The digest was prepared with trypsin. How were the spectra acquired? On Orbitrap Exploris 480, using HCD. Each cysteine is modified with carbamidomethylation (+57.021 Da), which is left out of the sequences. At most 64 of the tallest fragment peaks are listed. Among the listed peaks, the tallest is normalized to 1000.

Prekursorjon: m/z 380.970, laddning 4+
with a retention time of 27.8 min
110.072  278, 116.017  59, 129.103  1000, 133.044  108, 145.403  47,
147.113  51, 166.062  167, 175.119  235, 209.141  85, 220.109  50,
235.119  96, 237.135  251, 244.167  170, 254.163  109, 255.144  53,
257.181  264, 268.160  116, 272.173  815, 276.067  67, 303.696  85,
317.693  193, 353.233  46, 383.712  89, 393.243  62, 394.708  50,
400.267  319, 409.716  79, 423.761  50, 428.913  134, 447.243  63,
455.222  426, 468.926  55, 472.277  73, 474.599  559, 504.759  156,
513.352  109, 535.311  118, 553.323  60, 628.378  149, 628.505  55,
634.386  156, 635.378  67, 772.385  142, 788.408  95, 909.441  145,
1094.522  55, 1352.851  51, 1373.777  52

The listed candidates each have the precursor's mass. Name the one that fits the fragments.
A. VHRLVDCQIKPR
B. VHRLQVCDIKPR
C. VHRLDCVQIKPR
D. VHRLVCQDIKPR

The answer is VHRLQVCDIKPR, option B.

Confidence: 0.99
Fragment assignments: y1 (175.119), y2 (272.173), y3 (400.267), y4 (513.352), y4++ (257.181), y5 (628.378), y6 (788.408), y6++ (394.708), y10+++ (428.913), y11+++ (474.599), b2 (237.135), b5 (634.386), b5++ (317.693), b7++ (447.243), b8++ (504.759), y2-H2O (254.163), y2-NH3 (255.144), a2 (209.141), int(CD) (276.067), int(HRLQ) (535.311), imm(H) (110.072), imm(C(cam)) (133.044)